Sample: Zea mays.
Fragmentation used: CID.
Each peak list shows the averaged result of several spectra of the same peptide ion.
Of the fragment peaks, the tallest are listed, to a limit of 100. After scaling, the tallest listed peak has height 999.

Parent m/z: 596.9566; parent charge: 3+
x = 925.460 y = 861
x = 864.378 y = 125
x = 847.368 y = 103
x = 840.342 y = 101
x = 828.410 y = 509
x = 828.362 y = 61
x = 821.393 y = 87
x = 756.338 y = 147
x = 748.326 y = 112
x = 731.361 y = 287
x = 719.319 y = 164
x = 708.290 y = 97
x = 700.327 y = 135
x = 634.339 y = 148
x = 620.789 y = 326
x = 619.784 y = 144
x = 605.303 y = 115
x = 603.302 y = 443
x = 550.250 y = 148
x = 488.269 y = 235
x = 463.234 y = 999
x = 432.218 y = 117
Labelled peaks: 432.22 -> b4, 463.23 -> y8++, 550.25 -> int FVTW[+15.9949], 603.30 -> y5, 619.78 -> y10-H2O++, 731.36 -> y6, 828.41 -> y7, 864.38 -> b7, 925.46 -> y8
Rank 1: GQFVTW[+15.9949]EPPQDAIER (0.90)
Elemental formula: C80H117N21O26 | Share of listed intensity explained: 66% | Bond coverage: 5 of 14 | Order taken from the database: G1-V4, T5-E7, D11-R15